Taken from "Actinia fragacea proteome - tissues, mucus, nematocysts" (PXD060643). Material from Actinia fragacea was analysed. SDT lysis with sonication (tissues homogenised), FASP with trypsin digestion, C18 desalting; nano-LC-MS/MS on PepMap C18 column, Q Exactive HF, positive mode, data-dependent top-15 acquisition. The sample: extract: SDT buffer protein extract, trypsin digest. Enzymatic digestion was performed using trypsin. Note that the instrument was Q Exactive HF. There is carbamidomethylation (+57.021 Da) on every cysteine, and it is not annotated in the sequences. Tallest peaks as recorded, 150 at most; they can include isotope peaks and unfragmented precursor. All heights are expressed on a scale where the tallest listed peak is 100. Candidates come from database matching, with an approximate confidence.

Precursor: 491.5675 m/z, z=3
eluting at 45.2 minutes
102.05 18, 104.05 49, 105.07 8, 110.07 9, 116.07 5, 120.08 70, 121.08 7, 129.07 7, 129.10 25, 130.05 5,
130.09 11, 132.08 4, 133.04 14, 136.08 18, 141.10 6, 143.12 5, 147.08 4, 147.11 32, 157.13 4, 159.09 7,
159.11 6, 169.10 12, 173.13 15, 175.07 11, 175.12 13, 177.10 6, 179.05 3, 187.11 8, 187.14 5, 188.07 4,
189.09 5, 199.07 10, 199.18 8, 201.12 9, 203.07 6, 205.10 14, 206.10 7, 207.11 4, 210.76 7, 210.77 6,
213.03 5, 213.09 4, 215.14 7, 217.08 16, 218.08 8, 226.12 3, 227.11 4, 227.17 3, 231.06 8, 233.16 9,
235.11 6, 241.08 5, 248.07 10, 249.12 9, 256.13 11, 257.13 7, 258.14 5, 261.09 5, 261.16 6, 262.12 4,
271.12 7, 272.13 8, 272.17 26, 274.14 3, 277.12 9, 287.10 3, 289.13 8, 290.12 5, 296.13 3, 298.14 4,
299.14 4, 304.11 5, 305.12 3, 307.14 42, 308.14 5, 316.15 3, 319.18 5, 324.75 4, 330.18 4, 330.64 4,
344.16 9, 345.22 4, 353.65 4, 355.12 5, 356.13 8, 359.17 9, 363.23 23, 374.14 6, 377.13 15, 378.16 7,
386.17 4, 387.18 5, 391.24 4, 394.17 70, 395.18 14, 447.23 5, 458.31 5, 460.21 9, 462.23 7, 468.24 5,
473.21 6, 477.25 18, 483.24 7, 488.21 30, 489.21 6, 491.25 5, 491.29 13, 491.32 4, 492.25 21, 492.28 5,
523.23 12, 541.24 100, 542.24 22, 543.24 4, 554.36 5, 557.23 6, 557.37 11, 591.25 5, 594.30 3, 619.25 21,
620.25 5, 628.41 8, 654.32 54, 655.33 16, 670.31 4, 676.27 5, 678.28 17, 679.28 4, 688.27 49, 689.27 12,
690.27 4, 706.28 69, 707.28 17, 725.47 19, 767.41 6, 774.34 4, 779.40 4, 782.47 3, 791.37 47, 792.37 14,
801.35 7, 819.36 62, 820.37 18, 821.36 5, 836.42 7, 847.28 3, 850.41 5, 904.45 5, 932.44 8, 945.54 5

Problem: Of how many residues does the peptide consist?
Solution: Its length is 12 residues.

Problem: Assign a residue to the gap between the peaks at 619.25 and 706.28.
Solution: Subtraction gives 87.03, which matches the residue mass of serine (S) (87.03).

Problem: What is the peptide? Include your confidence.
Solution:
1. SRDEMSLLFSCK (confident, 99%)

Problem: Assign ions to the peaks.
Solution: 102.05 -> imm(E), 104.05 -> imm(M), 120.08 -> imm(F), 121.08 -> imm(F) iso1, 129.10 -> y1-H2O, 130.09 -> y1-NH3, 133.04 -> imm(C(cam)), 147.11 -> y1, 173.13 -> int SL-CO, 199.18 -> int LL-CO, 201.12 -> int SL, 207.11 -> int FS-CO, 227.11 -> b2-NH3, 227.17 -> int LL, 233.16 -> int LF-CO, 235.11 -> int FS, 248.07 -> int SC, 261.09 -> int EM, 261.16 -> int LF, 262.12 -> y4-H2O^2, 271.12 -> y4^2, 289.13 -> y2-H2O, 290.12 -> y2-NH3, 307.14 -> y2, 308.14 -> y2 iso1, 353.65 -> b6^2, 359.17 -> b3, 394.17 -> y3, 395.18 -> y3 iso1, 460.21 -> a4, 488.21 -> b4, 489.21 -> b4 iso1, 523.23 -> y4-H2O, 541.24 -> y4, 542.24 -> y4 iso1, 591.25 -> a5, 619.25 -> b5, 620.25 -> b5 iso1, 654.32 -> y5, 655.33 -> y5 iso1, 678.28 -> a6, 679.28 -> a6 iso1, 688.27 -> b6-H2O, 689.27 -> b6-H2O iso1, 706.28 -> b6, 707.28 -> b6 iso1, 767.41 -> y6, 791.37 -> a7, 792.37 -> a7 iso1, 801.35 -> b7-H2O, 819.36 -> b7, 820.37 -> b7 iso1, 821.36 -> b7 iso2, 836.42 -> y7-H2O, 904.45 -> a8, 932.44 -> b8

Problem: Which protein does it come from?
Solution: Calbindin-32-like isoform X1 (LOC116306424, A0A6P8J2P9, Actinia tenebrosa), residues 258 to 269.

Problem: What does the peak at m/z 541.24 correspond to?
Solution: At m/z 541.24: y4, corresponding to the last 4 residues (FSCK), charge 1+.